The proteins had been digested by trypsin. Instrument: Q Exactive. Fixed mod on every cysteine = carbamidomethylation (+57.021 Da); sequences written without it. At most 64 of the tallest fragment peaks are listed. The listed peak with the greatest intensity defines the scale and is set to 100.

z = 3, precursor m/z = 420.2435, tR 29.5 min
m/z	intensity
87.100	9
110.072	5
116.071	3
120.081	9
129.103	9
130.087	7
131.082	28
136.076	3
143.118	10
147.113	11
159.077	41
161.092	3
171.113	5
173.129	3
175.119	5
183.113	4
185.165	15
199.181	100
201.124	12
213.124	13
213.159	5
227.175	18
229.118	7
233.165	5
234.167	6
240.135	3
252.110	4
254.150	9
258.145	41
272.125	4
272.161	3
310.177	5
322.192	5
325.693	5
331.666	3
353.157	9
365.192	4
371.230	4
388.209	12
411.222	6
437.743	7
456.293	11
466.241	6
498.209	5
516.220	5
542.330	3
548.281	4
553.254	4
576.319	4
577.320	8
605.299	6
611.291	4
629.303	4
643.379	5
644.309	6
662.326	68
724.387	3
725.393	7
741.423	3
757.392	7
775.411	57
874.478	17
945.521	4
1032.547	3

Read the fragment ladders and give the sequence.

For the precursor at m/z 420.2435 in charge state 3+, the neutral mass is 1257.709 Da.

y ladder, read from the C-terminal end, beginning with water plus a proton (19.018):
y1 147.113: +128.095 = K
y2 310.177: +163.064 = Y
y3 411.222: +101.045 = T
y4 548.281: +137.059 = H
y5 605.299: +57.018 = G
y6 662.326: +57.027 = G
y7 775.411: +113.085 = L/I
y8 874.478: +99.067 = V
y9 945.521: +71.043 = A
y10 1032.547: +87.026 = S
From the last y ion to the whole peptide (MH+): 226.17 = possibly L/I + L/I

That gives {226.17}SAVLGGHTYK; these steps do not settle the rest. L = Leu or Ile.

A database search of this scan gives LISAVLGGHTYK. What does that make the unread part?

The gap of 226.17 is LI, calculated 226.168.
Total: 1257.708 Da calculated, 1257.709 Da from the precursor.

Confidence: 0.99
Peak labels: [(110.072, "immonium H"), (129.103, "y1-H2O"), (130.087, "y1-NH3"), (131.082, "SA-CO internal"), (136.076, "immonium Y"), (143.118, "AV-CO internal"), (147.113, "y1"), (159.077, "SA internal"), (171.113, "AV internal"), (173.129, "IS-CO internal"), (183.113, "IS-H2O internal"), (185.165, "VL-CO internal"), (199.181, "a2"), (201.124, "IS internal"), (213.159, "VL internal"), (227.175, "b2"), (240.135, "SAV-H2O internal"), (252.110, "GGH internal"), (254.150, "ISA-H2O internal"), (258.145, "SAV internal"), (272.161, "ISA internal"), (310.177, "y2"), (331.666, "y6++"), (353.157, "GGHT internal"), (365.192, "LGGH internal"), (371.230, "ISAV internal"), (388.209, "y7++"), (411.222, "y3"), (437.743, "y8++"), (548.281, "y4"), (605.299, "y5"), (644.309, "y6-H2O"), (662.326, "y6"), (775.411, "y7"), (874.478, "y8"), (945.521, "y9"), (1032.547, "y10")]